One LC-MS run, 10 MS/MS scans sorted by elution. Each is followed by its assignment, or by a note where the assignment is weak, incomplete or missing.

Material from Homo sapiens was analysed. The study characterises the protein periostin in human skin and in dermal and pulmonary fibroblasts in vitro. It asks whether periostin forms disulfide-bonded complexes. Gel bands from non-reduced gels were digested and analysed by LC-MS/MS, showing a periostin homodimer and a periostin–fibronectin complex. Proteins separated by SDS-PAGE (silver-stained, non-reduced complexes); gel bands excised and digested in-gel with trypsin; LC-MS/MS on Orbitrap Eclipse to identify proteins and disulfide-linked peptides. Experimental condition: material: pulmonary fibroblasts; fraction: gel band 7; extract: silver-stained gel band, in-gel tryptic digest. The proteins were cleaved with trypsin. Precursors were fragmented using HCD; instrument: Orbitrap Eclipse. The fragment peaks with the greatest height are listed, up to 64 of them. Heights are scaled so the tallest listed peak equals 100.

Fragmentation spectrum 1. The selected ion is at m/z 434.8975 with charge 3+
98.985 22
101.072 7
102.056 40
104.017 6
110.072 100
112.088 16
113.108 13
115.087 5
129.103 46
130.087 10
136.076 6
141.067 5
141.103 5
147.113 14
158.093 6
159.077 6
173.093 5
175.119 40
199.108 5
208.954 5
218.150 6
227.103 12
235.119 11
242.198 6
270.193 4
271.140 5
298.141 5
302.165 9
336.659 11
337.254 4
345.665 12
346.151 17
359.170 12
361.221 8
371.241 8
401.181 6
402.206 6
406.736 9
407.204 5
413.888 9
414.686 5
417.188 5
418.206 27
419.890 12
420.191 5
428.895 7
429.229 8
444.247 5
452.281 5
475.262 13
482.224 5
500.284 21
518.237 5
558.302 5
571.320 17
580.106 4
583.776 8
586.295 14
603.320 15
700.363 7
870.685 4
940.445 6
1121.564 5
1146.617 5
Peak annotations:
- y1 +R, 175.119
- y3 +NE, 418.206
- y4 +K(cam), 603.320
- y4^2+, 302.165
- y6^2+ +AE, 402.206
- b2 +RI, 270.193
- b3 +T, 371.241
- b4 +E, 500.284
- b5 +A, 571.320
- b6 +E, 700.363
- y1-NH3, 158.093
- y3-NH3, 401.181
- y4-NH3, 586.295
- a2, 242.198
- parent-H2O^3+, 428.895
- Imm-E, 102.056
- Imm-R-NH3, 112.088
- parent-H2O^3+ 13C, 429.229
Top hit: RITEAEK(cam)NER
Match confidence: leaning

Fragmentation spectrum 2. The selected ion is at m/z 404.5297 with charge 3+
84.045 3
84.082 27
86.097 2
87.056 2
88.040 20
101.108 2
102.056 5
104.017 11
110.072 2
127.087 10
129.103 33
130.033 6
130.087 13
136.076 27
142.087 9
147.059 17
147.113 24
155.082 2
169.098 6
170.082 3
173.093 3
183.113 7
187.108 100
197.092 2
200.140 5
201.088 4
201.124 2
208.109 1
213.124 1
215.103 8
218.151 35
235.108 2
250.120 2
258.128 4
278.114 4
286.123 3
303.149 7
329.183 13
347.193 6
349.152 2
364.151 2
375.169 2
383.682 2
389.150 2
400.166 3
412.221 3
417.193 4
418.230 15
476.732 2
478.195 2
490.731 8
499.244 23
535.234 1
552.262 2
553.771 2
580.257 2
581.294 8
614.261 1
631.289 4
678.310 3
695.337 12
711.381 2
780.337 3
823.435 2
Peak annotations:
- y1 +K, 147.113
- y2 +A, 218.151
- y3 +E, 347.193
- y4 +A, 418.230
- y5 +Y, 581.294
- y6 +N, 695.337
- y7 +K, 823.435
- y7^2+, 412.221
- y8^2+ +C(pam), 499.244
- b2 +DV, 215.103
- b3 +C(pam), 389.150
- b5 +KN, 631.289
- y1-H2O, 129.103
- y1-NH3, 130.087
- y2-H2O, 200.140
- y2-NH3, 201.124
- y3-H2O, 329.183
- y6-NH3, 678.310
- y8-NH3^2+, 490.731
- b2-H2O, 197.092
- b4-H2O^2+, 250.120
- b5-NH3, 614.261
- a1, 88.040
- a2, 187.108
- int AE-CO, 173.093
- int AE, 201.088
- int YA, 235.108
- int NY, 278.114
- int C(pam)K, 303.149
- int NYA, 349.152
- int YAE, 364.151
- int C(pam)KN, 417.193
- int NYAE, 478.195
- int C(pam)KNY, 580.257
- Imm-E-H2O, 84.045
- Imm-K-NH3, 84.082
- Imm-N, 87.056
- Imm-K, 101.108
- Imm-E, 102.056
- Imm-Y, 136.076
Top hit: DVC(pam)KNYAEAK
Match confidence: fairly confident
Error: +1.7 ppm; Cleavages seen: 8 of 9

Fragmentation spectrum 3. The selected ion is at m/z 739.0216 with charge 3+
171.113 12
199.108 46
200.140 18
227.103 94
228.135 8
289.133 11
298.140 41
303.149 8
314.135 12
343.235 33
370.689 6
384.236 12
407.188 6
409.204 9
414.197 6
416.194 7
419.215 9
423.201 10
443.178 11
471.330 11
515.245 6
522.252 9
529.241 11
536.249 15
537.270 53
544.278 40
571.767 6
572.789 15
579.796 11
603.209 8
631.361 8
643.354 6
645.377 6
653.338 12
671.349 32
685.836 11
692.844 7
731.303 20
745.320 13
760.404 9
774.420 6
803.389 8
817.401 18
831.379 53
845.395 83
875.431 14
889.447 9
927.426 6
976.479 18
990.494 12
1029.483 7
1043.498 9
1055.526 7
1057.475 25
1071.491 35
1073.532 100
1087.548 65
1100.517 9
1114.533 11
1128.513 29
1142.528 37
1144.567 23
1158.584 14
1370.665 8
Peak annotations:
- y3 +PVK, 343.235
- y4 +K, 471.330
- y5 +C(cam), 631.361
- y6 +E, 760.404
- y7 +D, 875.431
- y8 +T, 976.479
- y9 +P, 1073.532
- y9^2+, 537.270
- y10 +A, 1144.567
- y10^2+, 572.789
- y12 +PE, 1370.665
- y12^2+, 685.836
- b2 +NL, 228.135
- b3 +R, 384.236
- b6 +EGT, 671.349
- b7 +C(pam), 845.395
- b7^2+, 423.201
- b9 +PE, 1071.491
- b9^2+, 536.249
- b10 +A, 1142.528
- b10^2+, 571.767
- y9-H2O, 1055.526
- b6-H2O, 653.338
- b7-H2O^2+, 414.197
- a2, 200.140
- a6, 643.354
- a7, 817.401
- a9, 1043.498
- a10, 1114.533
- int PT-CO, 171.113
- int PT, 199.108
- int PE, 227.103
- int C(cam)K, 289.133
- int PEA, 298.140
- int PTD, 314.135
- int PTDE, 443.178
- int PTDEC(cam), 603.209
- int PTDEC(cam)K, 731.303
Top hit: NLREGTC(pam)PEAPTDEC(cam)KPVK
Match confidence: fairly confident
Error: +0.9 ppm; Cleavages seen: 12 of 18

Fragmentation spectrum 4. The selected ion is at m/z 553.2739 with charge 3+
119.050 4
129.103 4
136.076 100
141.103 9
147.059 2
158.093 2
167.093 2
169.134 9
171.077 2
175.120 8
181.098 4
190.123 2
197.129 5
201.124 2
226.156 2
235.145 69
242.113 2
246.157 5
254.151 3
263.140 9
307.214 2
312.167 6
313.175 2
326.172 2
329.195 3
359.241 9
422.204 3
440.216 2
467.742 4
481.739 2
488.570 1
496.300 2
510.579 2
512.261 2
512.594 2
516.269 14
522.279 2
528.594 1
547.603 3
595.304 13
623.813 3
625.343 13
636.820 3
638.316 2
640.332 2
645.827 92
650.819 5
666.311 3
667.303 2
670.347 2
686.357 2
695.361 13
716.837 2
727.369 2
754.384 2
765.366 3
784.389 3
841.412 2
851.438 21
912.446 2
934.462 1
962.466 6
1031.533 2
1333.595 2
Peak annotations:
- y2 +RA, 246.157
- y6, 727.369
- y7 +N, 841.412
- y8 +A, 912.446
- y11 +EEY, 1333.595
- y11^2+, 667.303
- y12^2+ +V, 716.837
- y13^2+ +P, 765.366
- y13^3+, 510.579
- b2 +KP, 226.156
- b3-H2O, 307.214
- parent-NH3^3+, 547.603
- int PVE, 326.172
- Imm-Y, 136.076
Top hit: KPVEEYANC(cam)HLARA
Match confidence: leaning

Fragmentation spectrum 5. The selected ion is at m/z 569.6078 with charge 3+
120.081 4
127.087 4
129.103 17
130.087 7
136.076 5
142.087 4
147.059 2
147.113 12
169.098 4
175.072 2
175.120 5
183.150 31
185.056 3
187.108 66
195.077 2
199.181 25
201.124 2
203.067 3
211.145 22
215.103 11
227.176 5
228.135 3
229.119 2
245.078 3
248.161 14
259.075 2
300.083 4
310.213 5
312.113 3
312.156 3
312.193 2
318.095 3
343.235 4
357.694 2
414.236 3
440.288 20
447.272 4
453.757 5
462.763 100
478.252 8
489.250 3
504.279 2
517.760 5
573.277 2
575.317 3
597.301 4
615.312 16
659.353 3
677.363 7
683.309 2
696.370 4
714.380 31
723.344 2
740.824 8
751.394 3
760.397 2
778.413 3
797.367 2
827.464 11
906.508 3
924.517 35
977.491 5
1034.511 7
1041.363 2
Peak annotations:
- y1 +K, 147.113
- y3 +PV, 343.235
- y4 +P, 440.288
- y6 +C(pam)H, 751.394
- y8 +PE, 977.491
- y8^2+, 489.250
- y9 +G, 1034.511
- y9^2+, 517.760
- y12^2+ +SDE, 683.309
- y13^2+ +D, 740.824
- y14^2+ +I, 797.367
- b2 +II, 227.176
- y1-H2O, 129.103
- y1-NH3, 130.087
- y10-H2O^2+, 573.277
- a2, 199.181
Top hit: IIDSDEGPEC(pam)HPPVK
Match confidence: leaning

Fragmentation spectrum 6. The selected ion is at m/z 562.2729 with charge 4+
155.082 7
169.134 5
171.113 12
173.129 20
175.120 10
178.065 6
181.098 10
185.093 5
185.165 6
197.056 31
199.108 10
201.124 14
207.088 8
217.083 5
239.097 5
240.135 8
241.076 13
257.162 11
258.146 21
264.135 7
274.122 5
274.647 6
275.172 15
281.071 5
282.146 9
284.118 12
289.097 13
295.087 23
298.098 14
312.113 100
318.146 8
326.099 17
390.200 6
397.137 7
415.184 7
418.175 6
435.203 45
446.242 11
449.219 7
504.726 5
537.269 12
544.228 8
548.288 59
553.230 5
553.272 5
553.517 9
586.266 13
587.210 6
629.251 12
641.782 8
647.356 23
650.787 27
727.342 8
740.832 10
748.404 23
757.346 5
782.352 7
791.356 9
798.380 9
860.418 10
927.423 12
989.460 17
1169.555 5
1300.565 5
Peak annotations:
- y2 +QK, 275.172
- y3 +C(cam), 435.203
- y4 +I, 548.288
- y4^2+, 274.647
- y5 +V, 647.356
- y6 +T, 748.404
- b2 +C(pam)H, 312.113
- b5 +PGY, 629.251
- b6 +K, 757.346
- b10^2+, 586.266
- b11 +E, 1300.565
- b11^2+, 650.787
- y2-H2O, 257.162
- y2-NH3, 258.146
- y3-NH3, 418.175
- b11-H2O^2+, 641.782
- b13-H2O^2+, 740.832
- b14-H2O^2+, 791.356
- a2, 284.118
- int PG, 155.082
- int PT-CO, 171.113
- int TV-CO, 173.129
- int PT-H2O, 181.098
- int PT, 199.108
- int TV, 201.124
- int TD, 217.083
- int IC(cam), 274.122
- int C(cam)Q, 289.097
- int PGY, 318.146
- int PTTD, 415.184
- int PGYK, 446.242
- int PTTDE, 544.228
Top hit: C(pam)HPGYKPTTDEPTTVIC(cam)QK
Match confidence: leaning

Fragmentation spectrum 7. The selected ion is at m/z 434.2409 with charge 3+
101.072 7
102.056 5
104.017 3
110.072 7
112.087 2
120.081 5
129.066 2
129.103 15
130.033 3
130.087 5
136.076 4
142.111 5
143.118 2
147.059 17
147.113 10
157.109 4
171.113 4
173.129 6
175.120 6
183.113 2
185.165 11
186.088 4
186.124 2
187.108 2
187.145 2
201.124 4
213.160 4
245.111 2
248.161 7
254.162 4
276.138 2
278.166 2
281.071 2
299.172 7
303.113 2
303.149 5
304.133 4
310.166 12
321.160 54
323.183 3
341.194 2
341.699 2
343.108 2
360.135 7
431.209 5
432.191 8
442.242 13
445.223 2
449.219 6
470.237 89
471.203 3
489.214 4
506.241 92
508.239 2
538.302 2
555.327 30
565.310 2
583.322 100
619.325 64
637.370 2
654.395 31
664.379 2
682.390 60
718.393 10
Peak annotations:
- y1 +K, 147.113
- y2 +C(pam), 321.160
- y3 +Q, 449.219
- y4 +G, 506.241
- y5 +I, 619.325
- y5^2+, 310.166
- y6 +V, 718.393
- b2 +RP, 254.162
- b3 +S, 341.194
- b4 +E, 470.237
- b5 +I, 583.322
- b6 +V, 682.390
- b6^2+, 341.699
- y1-H2O, 129.103
- y1-NH3, 130.087
- y2-H2O, 303.149
- y2-NH3, 304.133
- y3-H2O, 431.209
- y3-NH3, 432.191
- y4-NH3, 489.214
- y4-NH3^2+, 245.111
- b3-H2O, 323.183
- b5-H2O, 565.310
- b6-H2O, 664.379
- a4, 442.242
- a5, 555.327
- a6, 654.395
- int IG-CO, 143.118
- int IG, 171.113
- int IV-CO, 185.165
- int GQ, 186.088
- int IV, 213.160
- int IGQ, 299.172
- int QC(pam), 303.113
- int GQC(pam), 360.135
- Imm-Q, 101.072
- Imm-E, 102.056
- Imm-R-NH3, 112.087
Top hit: RPSEIVIGQC(pam)K
Match confidence: fairly confident
Error: +3.0 ppm; Cleavages seen: 9 of 10

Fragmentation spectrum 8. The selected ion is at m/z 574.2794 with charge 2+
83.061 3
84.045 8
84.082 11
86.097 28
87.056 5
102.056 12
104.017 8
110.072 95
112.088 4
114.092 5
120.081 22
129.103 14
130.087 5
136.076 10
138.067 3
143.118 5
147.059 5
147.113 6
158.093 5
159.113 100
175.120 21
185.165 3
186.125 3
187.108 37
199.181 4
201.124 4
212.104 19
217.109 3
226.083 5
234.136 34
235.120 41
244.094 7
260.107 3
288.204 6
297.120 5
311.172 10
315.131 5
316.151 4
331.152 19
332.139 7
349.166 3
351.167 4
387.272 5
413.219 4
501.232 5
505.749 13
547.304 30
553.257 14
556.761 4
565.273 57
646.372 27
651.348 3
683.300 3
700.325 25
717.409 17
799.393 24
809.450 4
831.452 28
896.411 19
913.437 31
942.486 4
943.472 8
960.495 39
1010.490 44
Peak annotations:
- y1 +R, 175.120
- y4 +GFC(pam), 553.257
- y5 +F, 700.325
- y7 +NV, 913.437
- y8 +P, 1010.490
- y8^2+, 505.749
- b2 +HP, 235.120
- b3 +N, 349.166
- b7, 799.393
- y1-NH3, 158.093
- y5-NH3, 683.300
- y7-NH3, 896.411
- b2-H2O, 217.109
- b3-H2O, 331.152
- b3-NH3, 332.139
- parent-H2O^2+, 565.273
- int PN, 212.104
- int PNV, 311.172
- Imm-N, 87.056
- Imm-H, 110.072
- Imm-R-NH3, 112.088
- Imm-F, 120.081
Top hit: HPNVFGFC(pam)R
Match confidence: leaning

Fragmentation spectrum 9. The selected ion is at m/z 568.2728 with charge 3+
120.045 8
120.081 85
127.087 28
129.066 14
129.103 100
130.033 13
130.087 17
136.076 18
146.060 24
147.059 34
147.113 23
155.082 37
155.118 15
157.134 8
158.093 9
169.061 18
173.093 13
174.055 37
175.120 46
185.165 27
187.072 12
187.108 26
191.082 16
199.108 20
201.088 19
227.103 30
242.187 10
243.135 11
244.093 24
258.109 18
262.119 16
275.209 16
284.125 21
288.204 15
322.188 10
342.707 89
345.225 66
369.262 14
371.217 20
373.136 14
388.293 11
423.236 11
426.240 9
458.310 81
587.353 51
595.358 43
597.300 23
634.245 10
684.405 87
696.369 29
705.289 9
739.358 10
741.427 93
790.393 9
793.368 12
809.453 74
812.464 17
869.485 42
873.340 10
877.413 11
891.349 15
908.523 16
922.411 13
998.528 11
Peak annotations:
- y1 +R, 175.120
- y2 +L, 288.204
- y3 +G, 345.225
- y4 +L, 458.310
- y5 +E, 587.353
- y6 +P, 684.405
- y6^2+, 342.707
- y7 +G, 741.427
- y7^2+, 371.217
- y8 +A, 812.464
- y9 +G, 869.485
- y10 +E, 998.528
- b2 +AW(kyn), 262.119
- b5 +DQE, 634.245
- b6 +A, 705.289
- b8 +EG, 891.349
- y1-NH3, 158.093
- y9-H2O^2+, 426.240
- b8-H2O, 873.340
- int GP-CO, 127.087
- int GA, 129.066
- int GP, 155.082
- int EG-H2O, 169.061
- int EA-CO, 173.093
- int EG, 187.072
- int PE-CO, 199.108
- int EA, 201.088
- int PE, 227.103
- int EL, 243.135
- int DQ, 244.093
- int QE, 258.109
- int GPE, 284.125
- int DQE, 373.136
Top hit: AW(kyn)DQEAEGAGPELGLR
Match confidence: fairly confident
Error: +0.4 ppm; Cleavages seen: 12 of 15

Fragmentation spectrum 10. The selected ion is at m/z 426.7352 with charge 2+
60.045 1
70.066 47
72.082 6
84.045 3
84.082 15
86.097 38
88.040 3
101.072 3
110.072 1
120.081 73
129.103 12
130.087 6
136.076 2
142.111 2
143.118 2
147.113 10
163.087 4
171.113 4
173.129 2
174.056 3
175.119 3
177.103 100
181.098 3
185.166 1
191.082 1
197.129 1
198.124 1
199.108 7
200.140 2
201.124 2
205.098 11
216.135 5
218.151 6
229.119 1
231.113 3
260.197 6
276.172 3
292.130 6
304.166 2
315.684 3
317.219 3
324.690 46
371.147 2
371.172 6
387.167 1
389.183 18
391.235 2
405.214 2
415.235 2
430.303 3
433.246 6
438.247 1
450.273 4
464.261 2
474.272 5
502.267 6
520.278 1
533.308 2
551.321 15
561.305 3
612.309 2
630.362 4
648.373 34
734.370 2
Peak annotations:
- y1 +K, 147.113
- y2 +L, 260.197
- y3 +W(kyn), 450.273
- y4 +T, 551.321
- y5 +P, 648.373
- y5^2+, 324.690
- b2 +GF, 205.098
- y1-H2O, 129.103
- y1-NH3, 130.087
- y3-NH3, 433.246
- y4-H2O, 533.308
- y5-H2O, 630.362
- y5-H2O^2+, 315.684
- a2, 177.103
- int PT-CO, 171.113
- int PT-H2O, 181.098
- int PT, 199.108
- int W(kyn)L-CO, 276.172
- int TW(kyn), 292.130
- int W(kyn)L, 304.166
- int PTW(kyn)-H2O, 371.172
- int PTW(kyn), 389.183
- int TW(kyn)L, 405.214
- int PTW(kyn)L, 502.267
- Imm-P, 70.066
- Imm-K-NH3, 84.082
- Imm-L/I, 86.097
- Imm-F, 120.081
Top hit: GFPTW(kyn)LK
Match confidence: fairly confident
Error: +2.0 ppm; Cleavages seen: 5 of 6